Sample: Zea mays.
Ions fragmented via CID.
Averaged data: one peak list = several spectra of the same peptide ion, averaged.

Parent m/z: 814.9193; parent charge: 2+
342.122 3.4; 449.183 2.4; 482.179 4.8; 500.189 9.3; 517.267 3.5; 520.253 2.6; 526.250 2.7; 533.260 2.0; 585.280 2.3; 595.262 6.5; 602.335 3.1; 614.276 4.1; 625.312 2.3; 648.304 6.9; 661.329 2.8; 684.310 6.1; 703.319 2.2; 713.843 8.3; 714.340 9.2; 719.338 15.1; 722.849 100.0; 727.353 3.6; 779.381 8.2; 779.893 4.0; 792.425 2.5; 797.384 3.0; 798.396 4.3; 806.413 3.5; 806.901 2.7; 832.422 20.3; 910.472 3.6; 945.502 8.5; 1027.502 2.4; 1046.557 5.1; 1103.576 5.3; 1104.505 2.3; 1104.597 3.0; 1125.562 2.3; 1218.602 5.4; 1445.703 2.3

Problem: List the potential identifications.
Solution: ALPEDGTILAMDINR
How sure: almost certain, 99%

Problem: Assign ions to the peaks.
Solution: y13 2+ at 722.85; y7 at 832.42; y6 at 719.34; internal PEDGT at 500.19; y13-NH3 2+ at 714.34; y8 at 945.50; y13-H2O 2+ at 713.84; y14 2+ at 779.38; y5 at 648.30; b7 at 684.31; y11 at 1218.60; y10 at 1103.58; y9 at 1046.56; y14 2+ iso1 at 779.89; b9 at 910.47; y4 at 517.27; internal PED at 342.12; y10 iso1 at 1104.60; b8 at 797.38; b5 at 526.25

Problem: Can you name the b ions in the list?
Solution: b5, b7, b8 and b9.